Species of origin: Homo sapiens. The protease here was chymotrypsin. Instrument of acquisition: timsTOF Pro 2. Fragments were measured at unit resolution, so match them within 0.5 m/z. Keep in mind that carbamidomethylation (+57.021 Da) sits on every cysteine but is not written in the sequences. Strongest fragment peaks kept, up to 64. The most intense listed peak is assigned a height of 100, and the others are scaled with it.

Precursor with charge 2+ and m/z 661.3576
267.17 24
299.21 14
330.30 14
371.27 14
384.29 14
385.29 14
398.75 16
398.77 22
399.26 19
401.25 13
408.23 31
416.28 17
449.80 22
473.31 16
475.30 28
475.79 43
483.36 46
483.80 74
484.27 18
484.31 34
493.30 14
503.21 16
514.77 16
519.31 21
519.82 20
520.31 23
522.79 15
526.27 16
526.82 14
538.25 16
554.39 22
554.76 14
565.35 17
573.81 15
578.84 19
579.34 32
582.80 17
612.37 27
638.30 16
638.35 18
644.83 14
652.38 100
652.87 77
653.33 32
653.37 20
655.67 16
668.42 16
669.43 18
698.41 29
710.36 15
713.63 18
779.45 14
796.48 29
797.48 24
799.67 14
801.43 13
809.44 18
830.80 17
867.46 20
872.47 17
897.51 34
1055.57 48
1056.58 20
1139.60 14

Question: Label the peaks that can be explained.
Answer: 267.17 is y2; 384.29 is b4; 483.36 is b5; 526.27 is y5; 554.39 is b6; 652.38 is precursor-H2O^2+; 668.42 is b7; 779.45 is b8-NH3; 796.48 is b8; 897.51 is b9; 1055.57 is b11; 1056.58 is b11 isotope; 1139.60 is b12-NH3

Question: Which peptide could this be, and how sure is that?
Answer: LAKAVANQTSATF, probability 99%

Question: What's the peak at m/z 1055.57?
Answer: m/z 1055.57 is b11: the first 11 residues (LAKAVANQTSA), charge 1+.